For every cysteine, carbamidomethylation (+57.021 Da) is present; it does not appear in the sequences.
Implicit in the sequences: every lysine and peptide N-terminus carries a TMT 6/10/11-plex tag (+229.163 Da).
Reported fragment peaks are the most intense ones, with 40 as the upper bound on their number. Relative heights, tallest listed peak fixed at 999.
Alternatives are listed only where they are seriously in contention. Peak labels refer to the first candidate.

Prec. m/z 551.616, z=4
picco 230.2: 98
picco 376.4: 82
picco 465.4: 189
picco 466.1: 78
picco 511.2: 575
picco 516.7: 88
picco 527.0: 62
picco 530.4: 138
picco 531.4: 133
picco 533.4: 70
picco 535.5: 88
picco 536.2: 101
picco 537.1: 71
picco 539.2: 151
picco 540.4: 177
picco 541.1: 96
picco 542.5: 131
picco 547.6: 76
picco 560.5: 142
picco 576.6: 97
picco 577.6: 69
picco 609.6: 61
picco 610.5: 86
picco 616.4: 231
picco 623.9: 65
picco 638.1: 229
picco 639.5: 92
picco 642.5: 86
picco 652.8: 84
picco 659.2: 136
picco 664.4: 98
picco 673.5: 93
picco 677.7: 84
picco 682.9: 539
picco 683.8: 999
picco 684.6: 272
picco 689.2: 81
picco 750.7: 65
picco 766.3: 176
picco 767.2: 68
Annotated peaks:
mz,ion
376.4,y1 +K
465.4,y4²⁺ +PVK
766.3,y7²⁺ +PFK
511.2,y7³⁺
616.4,y10³⁺ +TTL
673.5,b4
638.1,b7²⁺ +PFK
Best hit: QTTLPFKPVKK [fairly confident, 95%]
Mods: only the fixed ones
Calculated monoisotopic mass: 2202.4275 Da
Share of listed intensity explained: 25%
Backbone bonds with an ion: 4 of 10
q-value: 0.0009
Organism: Mus musculus

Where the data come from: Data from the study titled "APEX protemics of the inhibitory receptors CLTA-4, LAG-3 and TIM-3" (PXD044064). Sample from Mus musculus. Experimental condition: strain: CL4 TCR transgenic BALB/c; material: CD8+ cytotoxic T cells; medium: IL-2 medium; extract: streptavidin pull-down of APEX2 biotinylated proteins. Cleaved with trypsin. Data were collected with CID fragmentation on Orbitrap Fusion. Fragment m/z values are accurate only to about 0.5.